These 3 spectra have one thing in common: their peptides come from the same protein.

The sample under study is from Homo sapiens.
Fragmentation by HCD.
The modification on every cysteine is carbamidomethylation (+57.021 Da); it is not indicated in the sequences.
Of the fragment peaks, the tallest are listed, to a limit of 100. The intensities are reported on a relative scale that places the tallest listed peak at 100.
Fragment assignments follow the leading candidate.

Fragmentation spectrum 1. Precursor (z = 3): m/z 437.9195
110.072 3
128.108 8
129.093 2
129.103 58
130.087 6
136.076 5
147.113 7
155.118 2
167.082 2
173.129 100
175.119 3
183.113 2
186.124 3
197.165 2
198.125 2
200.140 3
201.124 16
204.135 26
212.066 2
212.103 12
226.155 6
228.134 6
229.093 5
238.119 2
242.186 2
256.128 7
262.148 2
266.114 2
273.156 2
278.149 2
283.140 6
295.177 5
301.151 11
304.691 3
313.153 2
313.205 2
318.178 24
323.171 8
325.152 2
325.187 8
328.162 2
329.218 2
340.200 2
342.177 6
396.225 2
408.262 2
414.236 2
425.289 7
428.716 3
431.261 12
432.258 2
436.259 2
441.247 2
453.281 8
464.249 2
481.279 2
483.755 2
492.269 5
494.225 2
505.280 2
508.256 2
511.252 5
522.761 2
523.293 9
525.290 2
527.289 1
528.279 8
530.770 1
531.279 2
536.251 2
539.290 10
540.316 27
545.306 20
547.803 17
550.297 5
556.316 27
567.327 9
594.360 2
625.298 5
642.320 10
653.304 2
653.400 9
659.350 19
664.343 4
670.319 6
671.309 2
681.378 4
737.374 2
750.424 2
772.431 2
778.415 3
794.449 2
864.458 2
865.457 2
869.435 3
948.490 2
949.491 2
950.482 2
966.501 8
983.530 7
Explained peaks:
129.103	y1-H2O
130.087	y1-NH3
147.113	y1
173.129	a2
183.113	b2-H2O
186.124	y2-H2O
200.140	internal NL-CO
201.124	b2
204.135	y2
212.103	internal PN
226.155	internal KP
228.134	internal NL
229.093	internal NN
242.186	internal IK
262.148	b5-NH3(2+)
273.156	y5(2+)
301.151	y3-NH3
318.178	y3
325.187	internal PNL
329.218	b3
340.200	internal KPN
342.177	internal NLN
408.262	b4-H2O
414.236	y4-NH3
431.261	y4
441.247	b8(2+)
453.281	internal IKPN
483.755	y9-NH3(2+)
492.269	y9(2+)
523.293	b5-NH3
528.279	y5-NH3
540.316	b5
545.306	y5
547.803	y10-NH3(2+)
556.316	y10(2+)
642.320	y6-NH3
653.400	b6
659.350	y6
750.424	b7-NH3
772.431	y7
864.458	b8-NH3
966.501	y9-NH3
983.530	y9
Candidate: SIKPNLNNLNGK (prob. 99%)

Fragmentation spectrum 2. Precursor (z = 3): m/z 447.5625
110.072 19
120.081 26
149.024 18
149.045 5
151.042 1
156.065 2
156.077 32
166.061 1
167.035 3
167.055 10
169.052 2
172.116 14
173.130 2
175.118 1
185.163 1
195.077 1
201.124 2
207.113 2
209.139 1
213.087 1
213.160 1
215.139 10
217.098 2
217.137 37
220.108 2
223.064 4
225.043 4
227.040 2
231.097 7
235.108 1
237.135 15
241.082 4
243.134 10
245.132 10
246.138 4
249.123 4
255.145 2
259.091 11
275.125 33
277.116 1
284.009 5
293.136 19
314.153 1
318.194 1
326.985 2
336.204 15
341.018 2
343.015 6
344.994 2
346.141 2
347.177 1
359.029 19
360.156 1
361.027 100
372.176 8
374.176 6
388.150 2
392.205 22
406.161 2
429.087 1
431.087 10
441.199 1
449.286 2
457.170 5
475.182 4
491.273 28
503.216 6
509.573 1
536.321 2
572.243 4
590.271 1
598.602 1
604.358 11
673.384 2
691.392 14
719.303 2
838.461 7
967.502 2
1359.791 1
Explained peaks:
110.072	imm. H
120.081	imm. F
156.077	y1
217.137	a2
245.132	b2
246.138	y4(2+)
275.125	y2-H2O
293.136	y2
336.204	internal VVH
372.176	internal LEE
374.176	b3
388.150	internal EEF-H2O
392.205	y3
406.161	internal EEF
449.286	internal LVVH
491.273	y4
503.216	b4
604.358	y5
673.384	y6-H2O
691.392	y6
719.303	b6-H2O
838.461	y7
967.502	y8
Candidate: MLEEFSLVVHH (prob. 99%)

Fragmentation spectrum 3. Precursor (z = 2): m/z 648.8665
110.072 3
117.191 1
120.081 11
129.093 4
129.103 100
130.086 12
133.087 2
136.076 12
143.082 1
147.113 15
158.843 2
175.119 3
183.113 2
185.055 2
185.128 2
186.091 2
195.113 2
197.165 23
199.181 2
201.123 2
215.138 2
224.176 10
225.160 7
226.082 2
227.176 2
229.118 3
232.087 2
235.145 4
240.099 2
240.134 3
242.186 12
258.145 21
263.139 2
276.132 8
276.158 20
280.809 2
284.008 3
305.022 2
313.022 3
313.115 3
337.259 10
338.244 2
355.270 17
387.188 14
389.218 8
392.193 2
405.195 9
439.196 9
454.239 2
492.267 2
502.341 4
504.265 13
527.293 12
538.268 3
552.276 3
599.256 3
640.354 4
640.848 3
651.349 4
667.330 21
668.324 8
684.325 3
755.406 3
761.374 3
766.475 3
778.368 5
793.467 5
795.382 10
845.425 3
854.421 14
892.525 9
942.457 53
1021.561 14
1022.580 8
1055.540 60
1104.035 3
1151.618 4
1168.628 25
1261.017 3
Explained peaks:
120.081	imm. F
129.103	y1-H2O
130.086	y1-NH3
136.076	imm. Y
147.113	y1
199.181	internal LI-CO
201.123	internal VE-CO
224.176	b2-H2O
225.160	b2-NH3
227.176	internal LI
229.118	internal VE
235.145	internal YV-CO
242.186	b2
258.145	y2-H2O
263.139	internal YV
276.132	internal FQ
276.158	y2
337.259	b3-H2O
338.244	b3-NH3
355.270	b3
387.188	y3-H2O
389.218	internal IFQ
405.195	y3
439.196	internal FQY
502.341	b4
504.265	y4
538.268	internal FQYV
640.354	precursor-NH3(2+)
667.330	y5
778.368	y6-NH3
793.467	b6
795.382	y6
892.525	b7
942.457	y7
1021.561	b8
1055.540	y8
1151.618	y9-NH3
1168.628	y9
Candidate: KLIFQYVEEK (prob. 99%)

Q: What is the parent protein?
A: Outer kinetochore KNL1 complex subunit KNL1 (KNL1, Q8NG31).